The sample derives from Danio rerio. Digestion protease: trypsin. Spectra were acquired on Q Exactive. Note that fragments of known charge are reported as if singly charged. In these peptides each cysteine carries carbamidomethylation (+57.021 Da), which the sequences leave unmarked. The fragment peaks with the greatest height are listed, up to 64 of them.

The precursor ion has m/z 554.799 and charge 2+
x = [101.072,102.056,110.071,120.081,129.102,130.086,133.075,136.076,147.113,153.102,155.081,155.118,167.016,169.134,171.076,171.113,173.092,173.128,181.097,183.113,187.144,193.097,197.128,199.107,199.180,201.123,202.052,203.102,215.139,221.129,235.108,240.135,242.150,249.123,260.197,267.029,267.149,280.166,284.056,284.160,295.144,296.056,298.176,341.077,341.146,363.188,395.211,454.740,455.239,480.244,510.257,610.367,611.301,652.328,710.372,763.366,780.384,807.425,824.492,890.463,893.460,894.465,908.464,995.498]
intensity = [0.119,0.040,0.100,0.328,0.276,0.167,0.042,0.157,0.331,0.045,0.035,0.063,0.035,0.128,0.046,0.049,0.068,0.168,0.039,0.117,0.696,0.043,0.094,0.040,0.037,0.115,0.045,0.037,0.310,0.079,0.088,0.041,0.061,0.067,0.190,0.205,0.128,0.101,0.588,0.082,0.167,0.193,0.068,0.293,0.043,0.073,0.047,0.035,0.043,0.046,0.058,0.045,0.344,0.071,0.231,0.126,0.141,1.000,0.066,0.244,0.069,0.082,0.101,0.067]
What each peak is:
imm. F 120.081
y1-H2O 129.102
y1-NH3 130.086
y1 147.113
a2 173.128
b2-H2O 183.113
b2 201.123
int(TPV-H2O) 280.166
b3-H2O 284.160
int(TPV) 298.176
y3 363.188
y7-H2O++ 395.211
y8++ 454.740
y4 510.257
y5 611.301
y6 710.372
y7 807.425
y8-H2O 890.463
y8 908.464
y9 995.498
Match: LSTPVTFTDK (confidence 0.99)
Modifications: none
Chemical formula: C50H81N11O17
Theoretical neutral mass: 1107.5812 Da
Share of listed intensity explained: 44%
Backbone bonds with an ion: 8 of 9
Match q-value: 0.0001
Protein match: pancreatic elastase II (ela2, F1Q5I4)
Location: 124-133
Protein's organism: Danio rerio
Measured neutral mass: 1107.583 Da